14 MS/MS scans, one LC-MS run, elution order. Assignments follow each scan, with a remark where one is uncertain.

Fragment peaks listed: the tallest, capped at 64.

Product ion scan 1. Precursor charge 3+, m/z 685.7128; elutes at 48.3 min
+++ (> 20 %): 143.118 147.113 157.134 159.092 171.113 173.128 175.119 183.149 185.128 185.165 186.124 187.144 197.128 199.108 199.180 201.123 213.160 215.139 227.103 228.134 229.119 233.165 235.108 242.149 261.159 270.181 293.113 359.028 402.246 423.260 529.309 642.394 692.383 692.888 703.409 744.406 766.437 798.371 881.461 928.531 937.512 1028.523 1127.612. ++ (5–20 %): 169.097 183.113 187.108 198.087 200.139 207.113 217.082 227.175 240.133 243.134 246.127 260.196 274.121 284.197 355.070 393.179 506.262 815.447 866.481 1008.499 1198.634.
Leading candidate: K[Methyl]KDVC[Carbamidomethyl]VLAVFDTLEYLK - 0.85
Precursor error: +2.1 ppm
Intensity explained: 16%
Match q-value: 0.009
Precursor neutral mass: 2054.117 Da
Peak identities:
ion	m/z
y1	147.113
y2	260.196
y3	423.260
y6	766.437
y7	881.461
y8	1028.523
y10	1198.634
b6	744.406
b8	928.531
y8-17^2	506.262

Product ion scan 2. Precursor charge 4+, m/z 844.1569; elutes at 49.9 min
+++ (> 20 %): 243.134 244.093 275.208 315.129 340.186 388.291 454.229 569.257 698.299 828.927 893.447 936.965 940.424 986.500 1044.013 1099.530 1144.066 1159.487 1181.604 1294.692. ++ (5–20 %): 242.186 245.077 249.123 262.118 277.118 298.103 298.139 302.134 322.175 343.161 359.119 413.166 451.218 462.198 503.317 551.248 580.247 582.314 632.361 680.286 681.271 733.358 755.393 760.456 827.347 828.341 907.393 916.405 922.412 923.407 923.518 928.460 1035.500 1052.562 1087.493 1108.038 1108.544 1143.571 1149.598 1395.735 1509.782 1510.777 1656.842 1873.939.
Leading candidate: ELPELNDEFAQDVSEFNTLEEYKEDLKK isolated at M+1 - 0.98
Intensity explained: 83%
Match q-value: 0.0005
From protein: Trigger factor (tig, C7GE02)
Precursor neutral mass: 3372.598 Da (M+1 peak)
Peak identities:
ion	m/z
y2	275.208
y3	388.291
y4	503.317
y5	632.361
y6	760.456
y7	923.518
y8	1052.562
y9	1181.604
y10	1294.692
y11	1395.735
y12	1509.782
y12^2	755.393
y13	1656.842
y13^2	828.927
y14^2	893.447
y15^2	936.965
y16^2	986.500
y17^2	1044.013
y18^2	1108.038
b2	243.134
b3	340.186
b5	582.314
b8	940.424
b9	1087.493
y17-17^2	1035.500
y18-17^2	1099.530
b3-18	322.175
b4-18	451.218
b8-18	922.412
b8-17	923.407
int. LK	242.186
int. QD	244.093
int. DE	245.077
int. EF-28	249.123
int. FN	262.118
int. EF	277.118
int. DVS	302.134
int. AQD	315.129
int. LND	343.161
int. NDE	359.119
int. PELN	454.229
int. FAQD	462.198
int. PELND	569.257
int. PELNDE	698.299
y18^2 iso1	1108.544
y12 iso1	1510.777

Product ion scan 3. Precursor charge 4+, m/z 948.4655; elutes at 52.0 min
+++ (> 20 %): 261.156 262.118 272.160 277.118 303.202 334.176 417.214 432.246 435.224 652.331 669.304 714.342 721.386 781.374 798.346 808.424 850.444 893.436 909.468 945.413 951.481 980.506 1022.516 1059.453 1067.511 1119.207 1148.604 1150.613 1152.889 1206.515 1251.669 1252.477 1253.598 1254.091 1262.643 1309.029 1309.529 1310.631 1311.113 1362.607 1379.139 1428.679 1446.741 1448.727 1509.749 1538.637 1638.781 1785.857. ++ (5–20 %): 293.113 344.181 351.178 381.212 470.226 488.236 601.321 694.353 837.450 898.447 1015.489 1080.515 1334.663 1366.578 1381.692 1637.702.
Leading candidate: YGITGVTEIVHNPSYEMLFEEETKAGLEGYEVGK isolated at M+1 - 0.95
Intensity explained: 54%
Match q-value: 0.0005
From protein: Phosphoenolpyruvate carboxykinase (ATP) (pckA, C7GDF5)
Precursor neutral mass: 3789.833 Da (M+1 peak)
Peak identities:
ion	m/z
y3	303.202
y4	432.246
y6	652.331
y7	781.374
y9	951.481
y10	1022.516
y11	1150.613
y12	1251.669
y14	1509.749
y15	1638.781
y16	1785.857
y16^2	893.436
y18^2	1015.489
y22^2	1253.598
y24^2	1379.139
y25^2	1428.679
y30^3	1119.207
y31^3	1152.889
b3	334.176
b4	435.224
b4-18	417.214
b19-18^2	1067.511
int. GIT	272.160
int. FE	277.118
int. YE	293.113
int. TEI	344.181
int. VHN	351.178
int. EETK	488.236
y22^2 iso1	1254.091

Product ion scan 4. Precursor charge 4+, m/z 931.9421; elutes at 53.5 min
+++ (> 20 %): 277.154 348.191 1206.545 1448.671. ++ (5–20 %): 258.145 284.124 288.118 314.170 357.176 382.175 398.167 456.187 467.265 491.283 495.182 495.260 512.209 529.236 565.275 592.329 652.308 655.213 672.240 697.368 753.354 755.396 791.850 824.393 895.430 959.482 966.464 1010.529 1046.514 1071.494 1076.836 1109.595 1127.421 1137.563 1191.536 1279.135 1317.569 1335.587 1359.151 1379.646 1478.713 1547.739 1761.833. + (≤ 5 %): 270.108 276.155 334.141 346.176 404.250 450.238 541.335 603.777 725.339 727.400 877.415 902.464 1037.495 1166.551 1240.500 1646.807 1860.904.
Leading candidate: IYAFPDAN[Deamidated]NC[Carbamidomethyl]PWGDLKVDVVLEC[Carbamidomethyl]SGFYTSKEK isolated at M+1 - 0.40; IYAFPDANN[Deamidated]C[Carbamidomethyl]PWGDLKVDVVLEC[Carbamidomethyl]SGFYTSKEK isolated at M+1 - 0.35; IYAFPDANNC[Carbamidomethyl]PWGDLKVDVVLEC[Carbamidomethyl]SGFYTSKEK isolated at M+2 - 0.15
From protein: Glyceraldehyde-3-phosphate dehydrogenase (gap, C7GDN3)
Precursor neutral mass: 3723.739 Da (M+1 peak)
Peak identities (first sequence):
ion	m/z
y2	276.155
y3	404.250
y4	491.283
y5	592.329
y6	755.396
y7	902.464
y8	959.482
y9	1046.514
y10	1206.545
y10^2	603.777
y11	1335.587
y12	1448.671
y13	1547.739
y14	1646.807
y15	1761.833
y16	1860.904
y20^2	1137.563
y22^2	1279.135
y23^2	1359.151
b2	277.154
b3	348.191
b4	495.260
y2-18	258.145
y11-18	1317.569
a4	467.265
int. PDA	284.124
int. VDV	314.170
int. YAF	382.175
int. PWGD	456.187
int. PWGDLK	697.368

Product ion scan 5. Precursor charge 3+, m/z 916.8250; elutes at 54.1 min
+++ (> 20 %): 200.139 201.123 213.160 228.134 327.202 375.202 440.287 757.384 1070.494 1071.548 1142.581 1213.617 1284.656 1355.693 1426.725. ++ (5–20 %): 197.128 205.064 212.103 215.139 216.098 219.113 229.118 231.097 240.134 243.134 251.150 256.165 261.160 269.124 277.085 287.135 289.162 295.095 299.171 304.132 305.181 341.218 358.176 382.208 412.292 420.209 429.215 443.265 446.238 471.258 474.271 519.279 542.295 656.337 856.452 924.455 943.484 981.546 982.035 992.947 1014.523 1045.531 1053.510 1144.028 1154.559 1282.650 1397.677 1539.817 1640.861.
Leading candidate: VLNLFAYTGGATLAAAAAGASVTHVDASK isolated at M+1 - 0.99
Intensity explained: 71%
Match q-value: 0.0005
From protein: Ribosomal RNA large subunit methyltransferase K (rlmK, C7GD09)
Precursor neutral mass: 2747.453 Da (M+1 peak)
Peak identities:
ion	m/z
y3	305.181
y4	420.209
y5	519.279
y6	656.337
y7	757.384
y8	856.452
y9	943.484
y10	1014.523
y11	1071.548
y12	1142.581
y13	1213.617
y14	1284.656
y15	1355.693
y16	1426.725
y17	1539.817
y18	1640.861
y23^2	1045.531
b2	213.160
b3	327.202
b4	440.287
a4	412.292
int. TL-18	197.128
int. LN-28	200.139
int. VT	201.123
int. TL	215.139
int. TGG	216.098
int. FA	219.113
int. LN	228.134
int. LAA	256.165
int. LF	261.160
int. TGGA	287.135
int. LNL	341.218
int. NLF	375.202
int. NLFA	446.238

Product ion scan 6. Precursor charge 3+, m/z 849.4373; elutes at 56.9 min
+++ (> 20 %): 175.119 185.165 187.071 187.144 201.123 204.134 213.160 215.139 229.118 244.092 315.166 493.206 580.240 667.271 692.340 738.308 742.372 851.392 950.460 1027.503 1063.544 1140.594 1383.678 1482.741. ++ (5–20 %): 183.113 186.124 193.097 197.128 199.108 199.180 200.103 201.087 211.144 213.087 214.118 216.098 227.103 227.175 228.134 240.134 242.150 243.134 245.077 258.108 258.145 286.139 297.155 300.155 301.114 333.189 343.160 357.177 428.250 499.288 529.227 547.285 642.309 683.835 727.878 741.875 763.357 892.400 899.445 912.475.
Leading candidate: DLGDQLKEQLGEGVIVLASSC[Carbamidomethyl]EGK isolated at M+1 - 0.99
Intensity explained: 75%
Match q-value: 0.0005
Precursor neutral mass: 2545.290 Da (M+1 peak)
Peak identities:
ion	m/z
y2	204.134
y4	493.206
y5	580.240
y6	667.271
y7	738.308
y8	851.392
y9	950.460
y10	1063.544
b2	229.118
b3	286.139
b5	529.227
b6	642.309
b8	899.445
b9	1027.503
b10	1140.594
b13	1383.678
b13^2	692.340
b14	1482.741
b14^2	741.875
y2-18	186.124
y3-18	315.166
a2	201.123
a3	258.145
int. VI-28	185.165
int. GE	187.071
int. VI	213.160
int. DQ-28	216.098
int. QL	242.150
int. DQ	244.092
int. EQ	258.108
int. LGE	300.155
int. GDQ	301.114
int. GEGV	343.160
int. DQL	357.177
int. QLKE	499.288
b14^2 iso1	742.372

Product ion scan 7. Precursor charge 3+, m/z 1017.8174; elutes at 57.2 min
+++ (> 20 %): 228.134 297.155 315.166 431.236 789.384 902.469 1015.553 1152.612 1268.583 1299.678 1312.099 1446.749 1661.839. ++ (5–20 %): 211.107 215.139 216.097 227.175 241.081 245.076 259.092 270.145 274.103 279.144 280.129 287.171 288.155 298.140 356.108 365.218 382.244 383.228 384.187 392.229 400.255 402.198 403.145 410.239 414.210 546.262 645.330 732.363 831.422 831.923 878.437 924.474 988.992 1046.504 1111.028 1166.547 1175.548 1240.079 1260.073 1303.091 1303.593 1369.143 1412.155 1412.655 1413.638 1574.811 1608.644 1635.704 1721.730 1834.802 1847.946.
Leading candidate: LNSISGEEEDESVSQFFHILGSVDQQR isolated at M+1 - 0.99
Intensity explained: 88%
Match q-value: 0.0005
From protein: choloylglycine hydrolase (cbh_2, A0AAQ2Z8E9)
Precursor neutral mass: 3050.430 Da (M+1 peak)
Peak identities:
ion	m/z
y3	431.236
y4	546.262
y5	645.330
y6	732.363
y7	789.384
y8	902.469
y9	1015.553
y10	1152.612
y11	1299.678
y12	1446.749
y13	1574.811
y14	1661.839
y14^2	831.422
y16	1847.946
y16^2	924.474
y17^2	988.992
y18^2	1046.504
y19^2	1111.028
y20^2	1175.548
y21^2	1240.079
y22^2	1268.583
y23^2	1312.099
y25^2	1412.155
b2	228.134
b3	315.166
y3-17	414.210
y20-18^2	1166.547
y22-17^2	1260.073
y23-18^2	1303.091
y23-17^2	1303.593
b2-17	211.107
b3-18	297.155
b3-17	298.140
b4-18	410.239
a3	287.171
int. SQ	216.097
int. IL	227.175
int. EE-18	241.081
int. ED	245.076
int. EE	259.092
int. SIS-18	270.145
int. SGE	274.103
int. SIS	288.155
int. NSIS	402.198
int. SGEE	403.145
y14^2 iso1	831.923
y25^2 iso1	1412.655

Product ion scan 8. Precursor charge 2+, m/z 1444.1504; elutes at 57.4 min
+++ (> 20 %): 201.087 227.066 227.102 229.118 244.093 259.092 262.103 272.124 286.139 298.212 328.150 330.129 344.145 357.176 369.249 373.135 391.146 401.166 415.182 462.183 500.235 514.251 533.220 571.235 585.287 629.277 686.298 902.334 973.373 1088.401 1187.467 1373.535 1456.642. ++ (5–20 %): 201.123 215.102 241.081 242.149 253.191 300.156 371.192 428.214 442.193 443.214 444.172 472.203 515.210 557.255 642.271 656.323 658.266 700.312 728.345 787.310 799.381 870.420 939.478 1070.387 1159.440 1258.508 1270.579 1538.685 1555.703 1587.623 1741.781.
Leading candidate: ALLAPETNESEDADVADVDIDAVAAEEN isolated at M+1 - 0.90
Intensity explained: 60%
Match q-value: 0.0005
From protein: 30S ribosomal protein S1 (rps1, C7GDH9)
Precursor neutral mass: 2886.286 Da (M+1 peak)
Peak identities:
ion	m/z
y2	262.103
y3	391.146
y4	462.183
y5	533.220
b3	298.212
b4	369.249
b9	939.478
b12	1270.579
b14	1456.642
b15	1555.703
b17	1741.781
y2-18	244.093
y3-18	373.135
y4-18	444.172
y5-18	515.210
y7-17	686.298
b15-17	1538.685
int. AVA	242.149
int. AAE	272.124
int. ADV	286.139
int. IDA	300.156
int. PET	328.150
int. DVD	330.129
int. DID	344.145
int. ADVA	357.176
int. VAAE	371.192
int. DADV	401.166
int. DIDA	415.182
int. PETN	442.193
int. DVDI	443.214
int. PETNE	571.235
int. PETNES	658.266

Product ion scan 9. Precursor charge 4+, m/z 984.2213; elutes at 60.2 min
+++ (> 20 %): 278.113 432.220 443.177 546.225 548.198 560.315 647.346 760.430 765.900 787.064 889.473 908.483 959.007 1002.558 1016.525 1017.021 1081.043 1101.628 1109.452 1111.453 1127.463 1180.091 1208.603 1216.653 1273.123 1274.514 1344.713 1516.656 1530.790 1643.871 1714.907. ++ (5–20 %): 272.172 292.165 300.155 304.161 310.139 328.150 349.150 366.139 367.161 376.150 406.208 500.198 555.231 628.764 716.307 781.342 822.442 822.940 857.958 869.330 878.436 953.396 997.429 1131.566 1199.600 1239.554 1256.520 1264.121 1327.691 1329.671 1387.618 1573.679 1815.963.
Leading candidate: NYKPYDGDSSFLEGPTEDTTALWQDVLELSKQER isolated at M+2 - 0.99
Intensity explained: 86%
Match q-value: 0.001
From protein: Formate acetyltransferase (pflB, C7G8N9)
Precursor neutral mass: 3932.856 Da (M+2 peak)
Peak identities:
ion	m/z
y2	304.161
y3	432.220
y4	560.315
y5	647.346
y6	760.430
y7	889.473
y8	1002.558
y9	1101.628
y10	1216.653
y11	1344.713
y12	1530.790
y12^2	765.900
y13	1643.871
y13^2	822.442
y14	1714.907
y14^2	857.958
y15	1815.963
y15^2	908.483
y16^2	959.007
y17^2	1016.525
y18^2	1081.043
y19^2	1131.566
y20^2	1180.091
y20^3	787.064
y21^2	1208.603
y22^2	1273.123
y23^2	1329.671
b2	278.113
b3	406.208
b8	953.396
b10	1127.463
b12	1387.618
b13	1516.656
b14	1573.679
y11-17	1327.691
y21-18^2	1199.600
y22-18^2	1264.121
b10-18	1109.452
b10-18^2	555.231
b11-18	1256.520
b11-18^2	628.764
int. YK	292.165
int. LEG	300.155
int. PTE-18	310.139
int. PTE	328.150
int. PYD	376.150
int. PTED	443.177
int. PYDGD	548.198
y13^2 iso1	822.940
y17^2 iso1	1017.021

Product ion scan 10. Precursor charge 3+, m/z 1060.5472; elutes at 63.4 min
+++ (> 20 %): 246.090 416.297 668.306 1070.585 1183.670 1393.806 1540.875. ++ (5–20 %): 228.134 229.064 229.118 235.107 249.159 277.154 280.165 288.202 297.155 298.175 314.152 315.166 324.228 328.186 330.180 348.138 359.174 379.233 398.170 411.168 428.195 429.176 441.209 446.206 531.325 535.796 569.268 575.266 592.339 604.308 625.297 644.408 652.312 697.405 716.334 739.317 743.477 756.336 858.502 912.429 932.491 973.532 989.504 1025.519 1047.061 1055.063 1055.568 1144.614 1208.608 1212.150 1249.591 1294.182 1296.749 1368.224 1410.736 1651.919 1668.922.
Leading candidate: MNISFYINSPTNQQFPILPDDVLDKLR isolated at M+1 - 0.90
Intensity explained: 79%
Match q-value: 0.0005
Precursor neutral mass: 3178.620 Da (M+1 peak)
Peak identities:
ion	m/z
y2	288.202
y3	416.297
y4	531.325
y5	644.408
y6	743.477
y7	858.502
y8	973.532
y9	1070.585
y9^2	535.796
y10	1183.670
y10^2	592.339
y11	1296.749
y12	1393.806
y12^2	697.405
y13	1540.875
y14	1668.922
y18^2	1055.063
y21^2	1212.150
y24^2	1410.736
b2	246.090
b3	359.174
b4	446.206
b6	756.336
y14-17	1651.919
b2-17	229.064
b4-18	428.195
b4-17	429.176
b5-18	575.266
b6-17	739.317
int. NI	228.134
int. LD	229.118
int. SF	235.107
int. YI-28	249.159
int. YI	277.154
int. NIS-18	297.155
int. NIS	315.166
int. PIL	324.228
int. DVL	328.186
int. SFY	398.170
int. PTNQ	441.209
int. PTNQQ	569.268
int. PTNQQF	716.334
y18^2 iso1	1055.568

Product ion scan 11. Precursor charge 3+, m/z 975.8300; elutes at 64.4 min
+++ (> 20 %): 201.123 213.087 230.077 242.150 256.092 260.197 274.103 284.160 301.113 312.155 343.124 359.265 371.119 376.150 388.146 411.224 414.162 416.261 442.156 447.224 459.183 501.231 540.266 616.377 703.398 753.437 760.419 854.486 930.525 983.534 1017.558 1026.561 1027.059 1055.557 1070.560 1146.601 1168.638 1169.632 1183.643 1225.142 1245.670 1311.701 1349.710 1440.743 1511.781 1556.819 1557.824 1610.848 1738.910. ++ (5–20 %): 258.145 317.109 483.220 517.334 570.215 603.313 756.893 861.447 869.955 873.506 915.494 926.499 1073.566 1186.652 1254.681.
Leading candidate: ASDNAQDGISLIQVAEGALSETHSILQR isolated at M+2 - 0.70; ASDNAQ[Deamidated]DGISLIQVAEGALSETHSILQR isolated at M+1 - 0.25
From protein: Flagellin (hag_3, C7GBH2)
Precursor neutral mass: 2924.468 Da (M+2 peak)
Peak identities (first sequence):
ion	m/z
y3	416.261
y5	616.377
y6	753.437
y7	854.486
y8	983.534
y9	1070.560
y10	1183.643
y11	1254.681
y12	1311.701
y13	1440.743
y14	1511.781
y15	1610.848
y16	1738.910
y16^2	869.955
y17^2	926.499
y19^2	1026.561
b3	274.103
b4	388.146
b5	459.183
y16-17^2	861.447
y19-18^2	1017.558
b3-18	256.092
b4-17	371.119
b5-17	442.156
b6-17	570.215
int. IS	201.123
int. DN	230.077
int. IQ	242.150
int. GIS	258.145
int. DNA	301.113
int. SDN	317.109
y19^2 iso1	1027.059

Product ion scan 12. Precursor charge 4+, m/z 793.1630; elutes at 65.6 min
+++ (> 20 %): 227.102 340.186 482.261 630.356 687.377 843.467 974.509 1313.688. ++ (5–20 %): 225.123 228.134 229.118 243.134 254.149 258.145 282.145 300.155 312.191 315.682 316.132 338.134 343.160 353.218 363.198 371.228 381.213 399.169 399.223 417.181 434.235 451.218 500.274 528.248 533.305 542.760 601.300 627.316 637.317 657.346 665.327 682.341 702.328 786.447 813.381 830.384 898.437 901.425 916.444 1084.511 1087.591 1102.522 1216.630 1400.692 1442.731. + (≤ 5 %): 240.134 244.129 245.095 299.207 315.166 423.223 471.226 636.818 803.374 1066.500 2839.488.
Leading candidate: ELGVTPM[Oxidation]ATWVAGALGGVEPEIMGVGPVASTR isolated at M+1 - 0.99
Intensity explained: 86%
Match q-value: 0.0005
Precursor neutral mass: 3168.623 Da (M+1 peak)
Peak identities:
ion	m/z
y3	363.198
y4	434.235
y5	533.305
y6	630.356
y6^2	315.682
y7	687.377
y8	786.447
y9	843.467
y10	974.509
y11	1087.591
y12	1216.630
y13	1313.688
y13^2	657.346
y14	1442.731
b2	243.134
b3	300.155
b4	399.223
b5	500.274
b9	916.444
b10	1102.522
b14	1400.692
b2-18	225.123
b3-18	282.145
b4-18	381.213
b5-18	482.261
b9-18	898.437
b10-18	1084.511
a4	371.228
int. EP	227.102
int. VAG	228.134
int. VE	229.118
int. GVT-18	240.134
int. PM[Oxidation]	245.095
int. VGP	254.149
int. GVT	258.145
int. PM[Oxidation]A	316.132
int. PEI	340.186
int. GGVE	343.160
int. VGPV	353.218
int. TPM[Oxidation]A	417.181
int. PEIM	471.226
int. PEIMG	528.248
int. PEIMGV	627.316
int. PM[Oxidation]ATWV	702.328

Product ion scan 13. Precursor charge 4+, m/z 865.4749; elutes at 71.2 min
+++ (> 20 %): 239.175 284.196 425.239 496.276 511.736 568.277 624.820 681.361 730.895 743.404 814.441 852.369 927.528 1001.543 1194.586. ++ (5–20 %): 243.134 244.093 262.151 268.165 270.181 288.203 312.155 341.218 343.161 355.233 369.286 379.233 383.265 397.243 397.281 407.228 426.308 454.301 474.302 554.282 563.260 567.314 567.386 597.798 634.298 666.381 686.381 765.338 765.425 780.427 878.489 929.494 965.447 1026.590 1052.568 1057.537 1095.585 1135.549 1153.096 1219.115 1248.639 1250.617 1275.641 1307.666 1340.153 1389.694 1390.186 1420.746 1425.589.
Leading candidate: DRQHLAEDGIIIVVLTLESGSGQVLAGPDIVSR isolated at M+1 - 0.30; DRQHLAEDGIIIVVLTLESGSGQ[Deamidated]VLAGPDIVSR - 0.05
Precursor neutral mass: 3457.870 Da (M+1 peak)
Peak identities (first sequence):
ion	m/z
y2	262.151
y4	474.302
y6	686.381
y7	743.404
y8	814.441
y9	927.528
y10	1026.590
y30^4	765.425
b8	965.447
b9^2	511.736
b10	1135.549
b10^2	568.277
b11	1248.639
b11^2	624.820
b12^2	681.361
b13^2	730.895
b14^2	780.427
b16-18^2	878.489
int. GII	284.196
int. QVL	341.218
int. GIII	397.281
int. PDIV	425.239

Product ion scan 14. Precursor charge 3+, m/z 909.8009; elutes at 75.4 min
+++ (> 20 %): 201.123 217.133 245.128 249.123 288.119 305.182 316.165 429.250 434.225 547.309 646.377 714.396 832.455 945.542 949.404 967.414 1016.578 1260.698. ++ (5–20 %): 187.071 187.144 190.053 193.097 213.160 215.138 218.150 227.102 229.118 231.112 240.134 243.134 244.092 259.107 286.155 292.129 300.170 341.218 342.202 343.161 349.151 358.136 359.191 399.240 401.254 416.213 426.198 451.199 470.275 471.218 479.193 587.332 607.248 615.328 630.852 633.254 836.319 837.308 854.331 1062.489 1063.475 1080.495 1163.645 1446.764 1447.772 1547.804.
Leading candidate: EFGYQDNLIVTGEPFALWVIESAK isolated at M+1 - 0.99
Intensity explained: 90%
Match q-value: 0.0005
Precursor neutral mass: 2726.381 Da (M+1 peak)
Peak identities:
ion	m/z
y2	218.150
y3	305.182
y4	434.225
y5	547.309
y6	646.377
y7	832.455
y8	945.542
y9	1016.578
y10	1163.645
y11	1260.698
y11^2	630.852
y13	1446.764
y14	1547.804
b7	854.331
b8	967.414
b9	1080.495
y2-17	201.123
y4-18	416.213
b2-18	259.107
b4-18	479.193
b5-18	607.248
b7-18	836.319
b7-17	837.308
b8-18	949.404
b9-18	1062.489
b9-17	1063.475
a2	249.123
int. GE	187.071
int. IV	213.160
int. IE-28	215.138
int. PF-28	217.133
int. EP	227.102
int. IE	243.134
int. QD	244.092
int. PF	245.128
int. WV	286.155
int. TGE	288.119
int. YQ	292.129
int. LW	300.170
int. PFA	316.165
int. NLI	341.218
int. VIE	342.202
int. DNL	343.161
int. GYQ	349.151
int. QDN	358.136
int. LWV	399.240
int. PFAL	429.250
int. ALWV	470.275
int. QDNL	471.218
int. PFALW	615.328
int. PFALWV	714.396
y13 iso1	1447.772

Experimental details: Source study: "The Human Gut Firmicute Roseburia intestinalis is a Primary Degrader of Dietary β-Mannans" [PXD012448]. The analysed material came from Roseburia intestinalis L1-82. Recorded for this sample: strain: L1-82; genome: PRJNA30005; medium: YCFA with 0.5% glucose; time: mid-exponential phase. The enzyme used for digestion was trypsin. The peptide ions were fragmented by HCD; the mass spectrometer was Q Exactive.